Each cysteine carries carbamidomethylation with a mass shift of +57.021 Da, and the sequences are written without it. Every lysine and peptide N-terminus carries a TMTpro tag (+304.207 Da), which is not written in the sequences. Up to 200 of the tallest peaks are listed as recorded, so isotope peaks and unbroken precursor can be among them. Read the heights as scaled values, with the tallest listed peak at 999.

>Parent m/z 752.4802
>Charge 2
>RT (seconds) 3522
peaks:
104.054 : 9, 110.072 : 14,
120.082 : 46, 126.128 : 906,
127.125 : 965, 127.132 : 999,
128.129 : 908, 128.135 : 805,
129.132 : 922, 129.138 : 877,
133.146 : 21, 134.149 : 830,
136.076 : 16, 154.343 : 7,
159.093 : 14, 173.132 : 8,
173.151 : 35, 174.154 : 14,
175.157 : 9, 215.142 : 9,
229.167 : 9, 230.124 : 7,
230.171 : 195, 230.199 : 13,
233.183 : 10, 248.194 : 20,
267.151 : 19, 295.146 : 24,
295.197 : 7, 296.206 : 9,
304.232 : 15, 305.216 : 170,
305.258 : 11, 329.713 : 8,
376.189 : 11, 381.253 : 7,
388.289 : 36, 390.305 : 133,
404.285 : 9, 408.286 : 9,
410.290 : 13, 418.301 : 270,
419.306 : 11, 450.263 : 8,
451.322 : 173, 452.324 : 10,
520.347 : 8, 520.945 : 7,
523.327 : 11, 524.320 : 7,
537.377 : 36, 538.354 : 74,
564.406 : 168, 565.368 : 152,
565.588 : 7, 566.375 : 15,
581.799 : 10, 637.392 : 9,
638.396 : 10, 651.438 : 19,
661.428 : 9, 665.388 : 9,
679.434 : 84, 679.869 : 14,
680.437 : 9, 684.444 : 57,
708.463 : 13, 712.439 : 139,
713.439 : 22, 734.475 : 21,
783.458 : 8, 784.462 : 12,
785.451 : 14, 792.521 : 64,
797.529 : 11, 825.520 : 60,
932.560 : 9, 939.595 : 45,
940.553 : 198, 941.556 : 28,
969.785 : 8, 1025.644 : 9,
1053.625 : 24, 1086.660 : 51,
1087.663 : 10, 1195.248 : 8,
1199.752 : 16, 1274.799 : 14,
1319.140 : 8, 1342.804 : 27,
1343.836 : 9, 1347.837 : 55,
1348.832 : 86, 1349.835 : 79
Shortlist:
* LFFLDLK: 99%
Theoretical neutral mass: 1502.9358 Da | Precursor error: +6.7 ppm | Intensity explained: 89% | Cleavages seen: 6 of 6 | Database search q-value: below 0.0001 | Protein match: Long-chain fatty acid transport protein 1 (Slc27a1, Q60714) | Organism: Mus musculus | Precursor neutral mass: 1502.946 Da | Residues whose order the peaks leave open: none
Assigned peaks: 451.322 (y1 +K), 564.406 (y2 +L), 679.434 (y3 +D), 792.521 (y4 +L), 939.595 (y5 +F), 1086.660 (y6 +F), 418.301 (b1 +L), 565.368 (b2 +F), 712.439 (b3 +F), 825.520 (b4 +L), 940.553 (b5 +D), 1053.625 (b6 +L), 661.428 (y3-H2O), 390.305 (a1), 537.377 (a2), 684.444 (a3), 797.529 (a4), 1025.644 (a6), 267.151 (internal FF-CO), 295.146 (internal FF), 376.189 (internal FLD), 120.082 (imm F), 305.216 (intact tag), 126.128 (tag reporter), 127.125 (tag reporter), 127.132 (tag reporter), 128.129 (tag reporter), 128.135 (tag reporter), 129.132 (tag reporter), 129.138 (tag reporter), 133.146 (tag reporter), 134.149 (tag reporter), 419.306 (b1 M+1), 452.324 (y1 M+1), 566.375 (b2 M+1), 680.437 (y3 M+1), 713.439 (b3 M+1), 941.556 (b5 M+1), 1087.663 (y6 M+1)

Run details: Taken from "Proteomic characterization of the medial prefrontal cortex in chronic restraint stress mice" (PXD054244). The sample was prepared from Mus musculus. Experimental condition: material: medial prefrontal cortex. The protease here was trypsin. These spectra were measured on Orbitrap Fusion Lumos.